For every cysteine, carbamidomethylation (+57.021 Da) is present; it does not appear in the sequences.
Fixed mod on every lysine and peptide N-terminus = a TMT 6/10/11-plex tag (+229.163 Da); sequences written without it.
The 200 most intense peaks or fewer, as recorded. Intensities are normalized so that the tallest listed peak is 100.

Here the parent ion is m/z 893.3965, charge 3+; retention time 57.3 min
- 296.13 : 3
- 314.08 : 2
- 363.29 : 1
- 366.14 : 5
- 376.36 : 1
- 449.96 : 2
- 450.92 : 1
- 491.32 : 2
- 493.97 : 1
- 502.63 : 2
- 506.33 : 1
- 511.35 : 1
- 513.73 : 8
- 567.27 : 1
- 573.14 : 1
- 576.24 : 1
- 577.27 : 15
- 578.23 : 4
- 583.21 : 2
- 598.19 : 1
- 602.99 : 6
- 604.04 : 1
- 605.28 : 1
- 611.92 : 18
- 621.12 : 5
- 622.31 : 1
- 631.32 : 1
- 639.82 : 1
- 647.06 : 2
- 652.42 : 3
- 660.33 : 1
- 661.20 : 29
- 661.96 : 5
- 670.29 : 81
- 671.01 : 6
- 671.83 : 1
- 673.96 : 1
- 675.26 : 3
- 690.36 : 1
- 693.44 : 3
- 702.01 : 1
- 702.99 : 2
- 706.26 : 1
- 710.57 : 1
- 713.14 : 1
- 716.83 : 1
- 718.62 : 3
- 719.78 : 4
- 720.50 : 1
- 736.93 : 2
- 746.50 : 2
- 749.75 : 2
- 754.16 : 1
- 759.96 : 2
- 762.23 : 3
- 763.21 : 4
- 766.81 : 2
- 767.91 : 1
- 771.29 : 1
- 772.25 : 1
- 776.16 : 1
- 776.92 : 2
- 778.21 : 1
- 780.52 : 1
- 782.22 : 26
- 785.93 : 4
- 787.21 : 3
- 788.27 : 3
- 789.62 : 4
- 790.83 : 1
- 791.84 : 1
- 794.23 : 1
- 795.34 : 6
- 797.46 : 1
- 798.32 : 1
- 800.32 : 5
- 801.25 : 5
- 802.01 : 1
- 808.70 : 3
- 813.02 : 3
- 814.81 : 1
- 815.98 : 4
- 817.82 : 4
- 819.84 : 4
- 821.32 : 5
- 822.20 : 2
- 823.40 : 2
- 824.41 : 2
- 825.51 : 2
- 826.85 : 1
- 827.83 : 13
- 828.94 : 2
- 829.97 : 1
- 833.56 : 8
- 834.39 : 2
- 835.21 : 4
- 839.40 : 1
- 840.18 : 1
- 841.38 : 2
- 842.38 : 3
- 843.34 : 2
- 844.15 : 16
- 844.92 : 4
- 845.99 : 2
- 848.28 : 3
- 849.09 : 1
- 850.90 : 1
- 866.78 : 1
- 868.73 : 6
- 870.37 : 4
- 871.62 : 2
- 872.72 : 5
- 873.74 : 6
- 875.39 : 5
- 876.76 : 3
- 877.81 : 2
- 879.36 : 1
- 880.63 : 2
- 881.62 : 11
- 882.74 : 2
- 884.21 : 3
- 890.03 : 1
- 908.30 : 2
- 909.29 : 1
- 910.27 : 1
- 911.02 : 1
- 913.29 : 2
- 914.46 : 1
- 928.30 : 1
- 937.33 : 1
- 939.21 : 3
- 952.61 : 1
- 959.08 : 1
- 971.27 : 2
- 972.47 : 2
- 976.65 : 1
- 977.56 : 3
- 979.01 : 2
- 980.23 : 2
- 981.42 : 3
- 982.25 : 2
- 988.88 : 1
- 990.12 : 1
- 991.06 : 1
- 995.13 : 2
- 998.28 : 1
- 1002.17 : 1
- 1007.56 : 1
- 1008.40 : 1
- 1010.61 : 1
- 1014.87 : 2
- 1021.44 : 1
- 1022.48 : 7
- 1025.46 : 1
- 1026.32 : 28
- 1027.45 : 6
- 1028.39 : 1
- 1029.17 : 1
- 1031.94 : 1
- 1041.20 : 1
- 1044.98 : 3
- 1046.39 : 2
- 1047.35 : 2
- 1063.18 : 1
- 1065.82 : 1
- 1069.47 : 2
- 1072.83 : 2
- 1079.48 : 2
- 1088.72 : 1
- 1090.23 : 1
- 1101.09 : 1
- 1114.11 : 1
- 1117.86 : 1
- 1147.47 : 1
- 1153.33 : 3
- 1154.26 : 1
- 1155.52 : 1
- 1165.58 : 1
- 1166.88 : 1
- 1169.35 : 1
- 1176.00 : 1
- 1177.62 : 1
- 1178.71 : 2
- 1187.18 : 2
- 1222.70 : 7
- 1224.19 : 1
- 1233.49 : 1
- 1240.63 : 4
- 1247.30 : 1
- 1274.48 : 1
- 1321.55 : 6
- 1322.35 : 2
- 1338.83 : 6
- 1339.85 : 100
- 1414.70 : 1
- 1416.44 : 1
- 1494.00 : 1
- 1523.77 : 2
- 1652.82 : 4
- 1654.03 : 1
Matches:
- YLAEDSNMSVPSEPSS(+79.97)PQSSTR, 90%
Elemental formula: C105[13C]4H174N28[15N]O45PS
Backbone bonds with an ion: 9 of 21
From protein: Serine/threonine-protein kinase PRP4 homolog (PRP4K, Q13523)
Species: Homo sapiens
Neutral mass: 2677.168 Da
Order not fixed by the main ion series: Y1-A3, E4-D5, S6-N7, M8-S9, P11-E13, P17-R22
Peak assignments:
577.27,b3
661.20,y12-H2O^2
670.29,y12^2
675.26,y6
719.78,y13^2
821.32,b5
822.20,b5 M+1
842.38,y7
875.39,b14^2
1022.48,b7
1026.32,y9
1027.45,y9 M+1
1240.63,b9
1339.85,b10 or y12
1652.82,b13

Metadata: The sample under study is from Homo sapiens. Experimental condition: strain: HEK293T; material: cells; extract: phosphopeptide enrichment (Fe-NTA); fraction: 4. The sample was digested using trypsin. The instrument was Orbitrap Fusion Lumos, and the fragmentation method was CID. Low-resolution MS/MS; allow 0.5 m/z on fragment masses.